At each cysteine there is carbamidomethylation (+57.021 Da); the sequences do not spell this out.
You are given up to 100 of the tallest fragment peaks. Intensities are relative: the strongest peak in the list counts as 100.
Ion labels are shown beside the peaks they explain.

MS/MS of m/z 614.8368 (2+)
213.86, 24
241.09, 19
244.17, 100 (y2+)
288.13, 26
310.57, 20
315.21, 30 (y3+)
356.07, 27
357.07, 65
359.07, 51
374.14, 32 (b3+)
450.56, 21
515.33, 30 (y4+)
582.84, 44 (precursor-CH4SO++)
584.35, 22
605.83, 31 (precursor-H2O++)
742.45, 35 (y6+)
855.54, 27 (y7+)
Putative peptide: M(ox)PEINIK(lac)APK (75%); alternatively anything else (25%)
Observed mass: 1227.659 Da

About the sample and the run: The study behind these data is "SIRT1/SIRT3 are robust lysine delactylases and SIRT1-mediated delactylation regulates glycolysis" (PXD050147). Sample from Homo sapiens. HepG2 cell lysates were digested in solution with trypsin. Peptides were enriched with pan anti-Kla or pan anti-Kac antibody beads in NETN buffer, eluted with 0.1% TFA, and analysed label-free on a Q Exactive HF. Experimental condition: strain: HepG2; material: cells; health: hepatoblastoma; genotype: SIRT1 knockout; extract: lysine lactylation peptide enrichment (pan anti-Kla). Peptides were produced with trypsin as the protease. Fragmentation by HCD; spectra measured on Q Exactive HF.